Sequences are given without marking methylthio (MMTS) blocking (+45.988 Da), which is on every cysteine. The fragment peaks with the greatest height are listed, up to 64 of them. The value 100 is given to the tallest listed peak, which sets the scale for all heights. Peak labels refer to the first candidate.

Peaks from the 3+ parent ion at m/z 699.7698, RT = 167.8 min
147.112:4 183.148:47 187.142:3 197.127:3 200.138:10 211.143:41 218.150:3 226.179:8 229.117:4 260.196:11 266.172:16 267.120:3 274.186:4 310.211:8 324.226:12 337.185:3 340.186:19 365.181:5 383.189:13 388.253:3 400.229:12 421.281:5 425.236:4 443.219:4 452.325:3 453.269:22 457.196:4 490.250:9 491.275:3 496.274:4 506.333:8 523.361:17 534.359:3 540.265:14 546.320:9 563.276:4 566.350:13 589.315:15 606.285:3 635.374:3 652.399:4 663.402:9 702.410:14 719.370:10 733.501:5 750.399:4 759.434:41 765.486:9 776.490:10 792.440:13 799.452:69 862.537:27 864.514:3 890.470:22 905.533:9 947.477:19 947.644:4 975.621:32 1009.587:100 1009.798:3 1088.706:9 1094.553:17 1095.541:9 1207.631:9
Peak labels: 147.112 is y1, 260.196 is y2, 490.250 is y4, 589.315 is y5, 702.410 is y6, 799.452 is y7, 400.229 is y7++, 1009.587 is y9, 200.138 is b2, 523.361 is b5, 733.501 is b7, 862.537 is b8, 975.621 is b9, 1088.706 is b10, 197.127 is b4-NH3++, 506.333 is b5-NH3, 183.148 is internal PL-CO, 211.143 is internal PL, 229.117 is internal DL, 310.211 is internal PIV, 324.226 is internal PLI, 340.186 is internal PIE, 421.281 is internal PLIP, 425.236 is internal PIVD, 453.269 is internal IPIE, 534.359 is internal PLIPI, 540.265 is internal PIVDD, 566.350 is internal PIELI, 635.374 is internal PLPIVD, 663.402 is internal PLIPIE
Leading candidate: AKPLIPIELIPLPIVDDLK
Conf.: confident, 99%
Mods: none
Elemental formula: C101H173N21O26
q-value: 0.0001
Protein match: Protein ECM25 (ECM25, P32525)
Position in protein: 259-277
Precursor neutral mass: 2096.288 Da
Residues whose order the peaks leave open: A1-K2, P3-I5, P6-I7, P11-L12

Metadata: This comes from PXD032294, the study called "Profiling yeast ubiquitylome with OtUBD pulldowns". Species of origin: Saccharomyces cerevisiae. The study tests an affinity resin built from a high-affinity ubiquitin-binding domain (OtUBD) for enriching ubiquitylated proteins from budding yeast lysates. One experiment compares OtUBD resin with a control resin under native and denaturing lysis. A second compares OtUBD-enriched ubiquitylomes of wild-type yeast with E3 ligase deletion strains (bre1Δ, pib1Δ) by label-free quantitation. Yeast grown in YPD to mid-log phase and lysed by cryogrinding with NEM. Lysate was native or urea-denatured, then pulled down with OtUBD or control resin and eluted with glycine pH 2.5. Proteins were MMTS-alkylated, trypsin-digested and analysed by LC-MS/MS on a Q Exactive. Conditions of this sample: material: whole cell lysate, affinity pulldown eluate; medium: YPD; time: mid-exponential phase. Protein digestion was performed with trypsin. Note that the instrument was Q Exactive.